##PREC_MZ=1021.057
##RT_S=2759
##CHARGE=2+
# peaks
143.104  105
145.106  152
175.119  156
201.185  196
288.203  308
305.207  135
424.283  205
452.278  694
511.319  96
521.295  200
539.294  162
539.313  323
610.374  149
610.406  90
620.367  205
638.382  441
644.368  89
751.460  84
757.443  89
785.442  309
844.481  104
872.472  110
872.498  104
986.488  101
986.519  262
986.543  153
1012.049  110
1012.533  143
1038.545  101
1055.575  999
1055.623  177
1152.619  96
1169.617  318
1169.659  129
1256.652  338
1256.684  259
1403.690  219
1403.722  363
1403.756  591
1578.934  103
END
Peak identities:
- 175.119: y1
- 288.203: y2
- 644.368: y5
- 757.443: y6
- 844.481: y7
- 1055.575: y9
- 1169.617: y10
- 1256.652: y11
- 1403.722: y12
- 452.278: b1
- 539.313: b2
- 638.382: b3
- 785.442: b4
- 872.472: b5
- 986.519: b6
- 1038.545: y9-NH3
- 521.295: b2-H2O
- 620.367: b3-H2O
- 424.283: a1
- 511.319: a2
- 610.374: a3
- 1012.049: prec-H2O++
- 1012.533: prec-NH3++
Shortlist:
#1 [+304.2054]-FSVFSNPNSLNLEIR (almost certain)
Molecular formula: C85[13C]7H145N24[15N]O27
Monoisotopic mass: 2040.0947 Da
Explained intensity: 68%
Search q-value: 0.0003
Protein: Sialic acid binding Ig like lectin 1 (SIGLEC1, A0ABI7YHE5)
Position in protein: 511-525
Species: Felis catus
Observed mass: 2040.099 Da

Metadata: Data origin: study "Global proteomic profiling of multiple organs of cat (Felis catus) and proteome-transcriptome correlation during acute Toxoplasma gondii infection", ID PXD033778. The sample material stems from Felis catus. Sample details: time: 7 days post-infection. The proteins were cleaved with trypsin. The mass spectrometer was TripleTOF 5600.